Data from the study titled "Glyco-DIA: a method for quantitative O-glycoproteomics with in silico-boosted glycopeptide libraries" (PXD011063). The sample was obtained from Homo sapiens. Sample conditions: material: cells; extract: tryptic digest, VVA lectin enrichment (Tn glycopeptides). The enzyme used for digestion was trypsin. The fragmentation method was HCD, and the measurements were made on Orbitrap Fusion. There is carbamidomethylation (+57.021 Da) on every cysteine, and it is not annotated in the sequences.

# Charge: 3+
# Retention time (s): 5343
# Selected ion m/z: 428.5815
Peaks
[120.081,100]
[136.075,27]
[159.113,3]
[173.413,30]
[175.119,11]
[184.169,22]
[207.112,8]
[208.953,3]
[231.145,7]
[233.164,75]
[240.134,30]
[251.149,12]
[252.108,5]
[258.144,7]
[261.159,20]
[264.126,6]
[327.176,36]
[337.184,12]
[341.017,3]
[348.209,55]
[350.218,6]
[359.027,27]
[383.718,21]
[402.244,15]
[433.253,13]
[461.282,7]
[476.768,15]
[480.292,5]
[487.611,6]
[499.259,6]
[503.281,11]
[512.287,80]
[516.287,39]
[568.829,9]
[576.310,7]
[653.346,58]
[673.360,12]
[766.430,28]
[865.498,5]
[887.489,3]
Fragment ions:
y1 175.119
y4 402.244
y5 516.287
y6 653.346
y6 2+ 327.176
y7 766.430
y7 2+ 383.718
y8 865.498
y8 2+ 433.253
y9 2+ 476.768
y10 2+ 512.287
y11 2+ 568.829
b2 261.159
y5-NH3 499.259
y10-H2O 2+ 503.281
a2 233.164
int(ASV-H2O) 240.134
int(LH) 251.149
int(HN) 252.108
int(ASV) 258.144
int(VLH) 350.218
immonium F 120.081
Interpretation: FLASVLHNGLGR (90%)
Modifications: none
Calculated monoisotopic mass: 1282.7146 Da
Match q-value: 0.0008
Protein match: Large ribosomal subunit protein mL43 (MRPL43, Q8N983)
Location: 10-21
Precursor neutral mass: 1282.723 Da
Stretches of unproven order: G9-G11